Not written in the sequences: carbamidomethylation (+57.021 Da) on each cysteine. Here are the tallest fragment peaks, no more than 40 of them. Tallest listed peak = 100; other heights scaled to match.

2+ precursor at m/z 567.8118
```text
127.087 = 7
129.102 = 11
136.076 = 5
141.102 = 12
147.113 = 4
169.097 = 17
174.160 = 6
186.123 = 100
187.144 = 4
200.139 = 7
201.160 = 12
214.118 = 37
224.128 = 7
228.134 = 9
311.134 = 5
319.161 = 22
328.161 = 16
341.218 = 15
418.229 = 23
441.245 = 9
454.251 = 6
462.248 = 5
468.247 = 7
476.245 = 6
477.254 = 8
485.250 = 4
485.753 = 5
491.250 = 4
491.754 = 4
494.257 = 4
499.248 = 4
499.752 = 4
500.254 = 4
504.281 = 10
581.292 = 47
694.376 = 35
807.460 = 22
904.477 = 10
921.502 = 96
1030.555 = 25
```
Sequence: NVNLIYVGDK, 99%
Mods: none | Chemical formula: C51H83N13O16 | Monoisotopic mass: 1133.6081 Da | Error: +0.9 ppm | Bonds covered: 7 of 9 | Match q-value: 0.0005 | Order not fixed by the main ion series: N1-V2, G8-D9
Fragment matches:
```text
127.087 = 7 "n/a"
129.102 = 11 "y1-H2O"
136.076 = 5 "Y immonium"
141.102 = 12 "n/a"
147.113 = 4 "y1"
169.097 = 17 "n/a"
174.160 = 6 "n/a"
186.123 = 100 "a2"
187.144 = 4 "n/a"
200.139 = 7 "int(NL-CO)"
201.160 = 12 "n/a"
214.118 = 37 "b2"
224.128 = 7 "n/a"
228.134 = 9 "int(NL)"
311.134 = 5 "b3-NH3"
319.161 = 22 "y3"
328.161 = 16 "b3"
341.218 = 15 "int(NLI)"
418.229 = 23 "y4"
441.245 = 9 "b4"
454.251 = 6 "n/a"
462.248 = 5 "n/a"
468.247 = 7 "n/a"
476.245 = 6 "n/a"
477.254 = 8 "n/a"
485.250 = 4 "n/a"
485.753 = 5 "n/a"
491.250 = 4 "n/a"
491.754 = 4 "n/a"
494.257 = 4 "n/a"
499.248 = 4 "n/a"
499.752 = 4 "n/a"
500.254 = 4 "n/a"
504.281 = 10 "int(NLIY)"
581.292 = 47 "y5"
694.376 = 35 "y6"
807.460 = 22 "y7"
904.477 = 10 "y8-NH3"
921.502 = 96 "y8"
1030.555 = 25 "n/a"
```

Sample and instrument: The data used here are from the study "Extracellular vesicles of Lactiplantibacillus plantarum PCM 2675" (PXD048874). Proteolysis: trypsin. MS used: Q Exactive HF.